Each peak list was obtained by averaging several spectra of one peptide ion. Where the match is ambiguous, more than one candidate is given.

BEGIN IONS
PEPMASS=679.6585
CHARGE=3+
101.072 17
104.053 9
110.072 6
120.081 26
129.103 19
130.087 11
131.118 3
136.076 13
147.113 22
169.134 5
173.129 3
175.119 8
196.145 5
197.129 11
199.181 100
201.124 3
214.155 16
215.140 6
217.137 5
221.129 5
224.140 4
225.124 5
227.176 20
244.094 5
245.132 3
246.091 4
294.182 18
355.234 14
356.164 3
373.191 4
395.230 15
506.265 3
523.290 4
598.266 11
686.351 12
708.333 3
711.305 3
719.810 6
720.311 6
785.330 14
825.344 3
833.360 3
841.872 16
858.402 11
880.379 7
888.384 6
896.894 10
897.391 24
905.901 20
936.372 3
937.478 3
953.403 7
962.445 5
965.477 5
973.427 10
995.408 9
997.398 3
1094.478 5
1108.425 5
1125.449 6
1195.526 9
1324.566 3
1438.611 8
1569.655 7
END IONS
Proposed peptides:
#1 LIQLMNETVDGDYQTFK plus a sodium ion in place of a proton (+21.982 Da), site not determined	99%
Taxon: Escherichia coli
Peaks accounted for:
ion	m/z
a2	199.181
immonium F	120.081
y15-NH3++	897.391
y1	147.113
b2	227.176
y15++	905.901
y1-H2O	129.103
y2	294.182
immonium Q	101.072
y14++	841.872
y3	395.230
y13++	785.330
b3	355.234
immonium Y	136.076
y5	686.351
y10++	598.266
y1-NH3	130.087
y7	858.402
y15-H2O++	896.894
immonium M	104.053
y8	995.408
y10	1195.526
y12	1438.611
y13	1569.655
y12++ isotope	720.311
y12++	719.810
y9	1094.478
internal NE	244.094
internal LM-CO	217.137
y16++	962.445
internal MN	246.091
internal QLM	373.191
y4	523.290
y11	1324.566
internal TV	201.124
y14-NH3++	833.360
y4-NH3	506.265
internal TV-CO	173.129
internal LM	245.132

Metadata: Organism(s): Escherichia coli. Fragmentation was carried out by HCD.